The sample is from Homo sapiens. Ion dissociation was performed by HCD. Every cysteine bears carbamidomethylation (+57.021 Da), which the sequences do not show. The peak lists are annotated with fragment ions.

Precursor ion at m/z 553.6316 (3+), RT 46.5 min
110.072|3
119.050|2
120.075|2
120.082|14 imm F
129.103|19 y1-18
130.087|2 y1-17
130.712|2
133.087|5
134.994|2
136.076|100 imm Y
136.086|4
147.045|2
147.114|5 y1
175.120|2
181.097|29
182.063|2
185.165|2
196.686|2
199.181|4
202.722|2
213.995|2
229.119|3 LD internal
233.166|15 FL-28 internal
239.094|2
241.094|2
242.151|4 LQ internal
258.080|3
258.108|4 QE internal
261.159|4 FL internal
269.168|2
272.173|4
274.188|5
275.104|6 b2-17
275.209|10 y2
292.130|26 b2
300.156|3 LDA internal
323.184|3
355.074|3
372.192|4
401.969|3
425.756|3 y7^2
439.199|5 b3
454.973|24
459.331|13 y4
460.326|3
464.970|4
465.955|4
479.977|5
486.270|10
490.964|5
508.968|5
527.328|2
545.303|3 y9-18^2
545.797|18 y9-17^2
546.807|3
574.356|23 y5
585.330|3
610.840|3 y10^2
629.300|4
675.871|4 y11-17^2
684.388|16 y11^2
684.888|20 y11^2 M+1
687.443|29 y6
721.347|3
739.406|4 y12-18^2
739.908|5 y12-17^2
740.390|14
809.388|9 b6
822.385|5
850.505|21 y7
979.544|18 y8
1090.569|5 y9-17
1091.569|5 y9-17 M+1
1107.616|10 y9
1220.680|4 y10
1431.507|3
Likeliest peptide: YQFLQEYLDAIKK
Confidence: 0.99
Mods: none
Bond coverage: 10 of 12
Protein match: Serpin B4 (SERPINB4, P48594)
Protein positions: 113-125
Neutral mass: 1657.873 Da
Order not shown by the fragments: Y1-Q2, A10-I11